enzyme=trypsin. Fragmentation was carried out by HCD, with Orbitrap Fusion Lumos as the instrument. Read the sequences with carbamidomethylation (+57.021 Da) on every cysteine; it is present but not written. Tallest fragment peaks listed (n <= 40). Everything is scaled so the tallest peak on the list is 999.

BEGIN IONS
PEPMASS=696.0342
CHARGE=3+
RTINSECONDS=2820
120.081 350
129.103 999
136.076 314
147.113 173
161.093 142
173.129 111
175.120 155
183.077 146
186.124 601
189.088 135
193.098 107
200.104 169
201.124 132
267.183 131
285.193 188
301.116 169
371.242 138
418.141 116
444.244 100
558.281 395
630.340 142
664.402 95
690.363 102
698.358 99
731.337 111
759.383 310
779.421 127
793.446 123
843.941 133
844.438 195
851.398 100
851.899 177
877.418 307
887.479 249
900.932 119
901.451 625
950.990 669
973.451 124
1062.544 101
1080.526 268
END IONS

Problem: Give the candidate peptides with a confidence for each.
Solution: GKVDETEVDLLKEQMPVR
Match confidence: very strong

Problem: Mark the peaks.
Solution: 950.990: y16^2, 901.451: y15^2, 186.124: b2, 759.383: y6, 887.479: y7, 844.438: y14^2 13C, 285.193: b3, 175.120: y1, 630.340: y5, 371.242: y3, 843.941: y14^2, 267.183: b3-H2O, 779.421: y13^2, 973.451: b9, 690.363: parent-NH3^3, 444.244: y7^2

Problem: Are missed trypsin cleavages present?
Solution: Missed after K2 and K12; count 2.

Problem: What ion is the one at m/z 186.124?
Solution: The peak at m/z 186.124 is b2: the first 2 residues (GK), charge 1+.

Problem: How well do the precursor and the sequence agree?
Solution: Calculation gives m/z 696.0331, hence an error of +1.5 ppm.